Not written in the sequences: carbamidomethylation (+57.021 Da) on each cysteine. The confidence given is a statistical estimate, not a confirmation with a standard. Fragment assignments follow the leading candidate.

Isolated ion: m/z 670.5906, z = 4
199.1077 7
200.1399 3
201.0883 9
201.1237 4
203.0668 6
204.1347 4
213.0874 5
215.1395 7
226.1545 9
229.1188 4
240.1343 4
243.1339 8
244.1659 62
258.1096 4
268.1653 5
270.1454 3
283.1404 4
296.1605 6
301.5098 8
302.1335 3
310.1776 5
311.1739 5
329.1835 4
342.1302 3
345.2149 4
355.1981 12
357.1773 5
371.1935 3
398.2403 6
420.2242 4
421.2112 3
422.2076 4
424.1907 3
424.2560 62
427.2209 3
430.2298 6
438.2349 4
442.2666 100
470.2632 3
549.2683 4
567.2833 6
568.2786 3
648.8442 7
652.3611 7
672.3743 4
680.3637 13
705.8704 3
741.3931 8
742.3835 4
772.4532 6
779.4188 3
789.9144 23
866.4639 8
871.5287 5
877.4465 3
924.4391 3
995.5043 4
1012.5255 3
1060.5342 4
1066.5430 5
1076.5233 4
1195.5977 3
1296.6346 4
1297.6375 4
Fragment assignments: 201.0883: b(2), 296.1605: b(3)-H2O, 310.1776: y(2), 420.2242: y(3)-H2O, 421.2112: y(3)-NH3, 438.2349: y(3), 549.2683: y(4)-H2O, 567.2833: y(4), 680.3637: y(5), 866.4639: y(7), 995.5043: y(8), 1066.5430: y(9), 1195.5977: y(10), 1296.6346: y(11), 1297.6375: y(11)+i
Putative peptide: EAIEGGIEKADAAKTEAESVLEQYK (confidence 90%)
Mods: none
Elemental formula: C115H187N29O44
Matched intensity: 15%
Bonds covered: 10 of 24
Protein match: ATP synthase subunit b (atpF, A0ABY6IEN9)
Observed mass: 2678.333 Da
Residues the ladder does not order: E1-A2, I3-K14, S19-V20, Y24-K25
Probably mixed in: IGAEVVAGDILVGK [z=2] - 204.1347: y(2), 371.1935: b(4), 470.2632: b(5), 772.4532: y(8), 871.5287: y(9)

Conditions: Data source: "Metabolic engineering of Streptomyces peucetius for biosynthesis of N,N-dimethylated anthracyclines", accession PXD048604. Source organism: Streptomyces peucetius subsp. caesius. Peptides were generated by digestion with trypsin. These are HCD spectra acquired on Q Exactive HF.